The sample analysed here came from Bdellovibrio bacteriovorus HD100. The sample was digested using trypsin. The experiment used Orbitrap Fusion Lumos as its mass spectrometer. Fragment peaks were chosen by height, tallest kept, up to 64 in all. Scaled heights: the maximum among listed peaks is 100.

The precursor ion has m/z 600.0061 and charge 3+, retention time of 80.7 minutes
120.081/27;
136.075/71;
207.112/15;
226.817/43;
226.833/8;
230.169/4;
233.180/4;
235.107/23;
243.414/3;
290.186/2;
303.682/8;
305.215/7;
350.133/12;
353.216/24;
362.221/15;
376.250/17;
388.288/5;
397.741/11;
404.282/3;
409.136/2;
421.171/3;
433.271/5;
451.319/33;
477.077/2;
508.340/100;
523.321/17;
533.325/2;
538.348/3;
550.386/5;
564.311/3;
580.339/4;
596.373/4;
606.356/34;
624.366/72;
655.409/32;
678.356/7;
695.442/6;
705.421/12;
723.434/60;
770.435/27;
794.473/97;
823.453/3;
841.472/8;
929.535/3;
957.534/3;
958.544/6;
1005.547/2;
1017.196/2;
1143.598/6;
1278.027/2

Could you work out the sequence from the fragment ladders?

The precursor's neutral mass is 1796.996 Da, given m/z 600.0061 and charge 3+.

y series read C-terminus first; origin at water plus a proton (19.018):
y1 451.319: +432.301 = K(+304.21)
y2 508.340: +57.021 = G
y3 655.409: +147.069 = F
y4 770.435: +115.026 = D
y5 841.472: +71.037 = A
Step from the last y ion to MH+: 956.53 = residues left unassigned

From a start of one proton (1.007), the b ions read from the N-terminal end:
b1 376.250: +375.243 = A with the terminal +304.21
b2 523.321: +147.071 = F
b3 624.366: +101.045 = T
b4 723.434: +99.068 = V
b5 794.473: +71.039 = A
b6 957.534: +163.061 = Y
b(n) 1143.598: +186.064 = a gap consistent with W, or A + D, or E + G
Last b ion to MH+ minus water: 636.40 = residues left unassigned

The matching sequence is (tmtpro)-AFTVAYADFGK(tmtpro), which has a calculated mass of 1796.996 Da.

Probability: 99%
Matched peaks: Imm-F = 120.08, Imm-Y = 136.08, int. AY-CO = 207.11, int. AY = 235.11, intact tag = 305.22, int. YAD = 350.13, b1 = 376.25, int. AYAD = 421.17, y1 = 451.32, y2 = 508.34, b2 = 523.32, a3 = 596.37, b3-H2O = 606.36, b3 = 624.37, y3 = 655.41, a4 = 695.44, b4-H2O = 705.42, b4 = 723.43, y4 = 770.44, b5 = 794.47, y5 = 841.47, a6 = 929.54, b6 = 957.53, b8 = 1143.60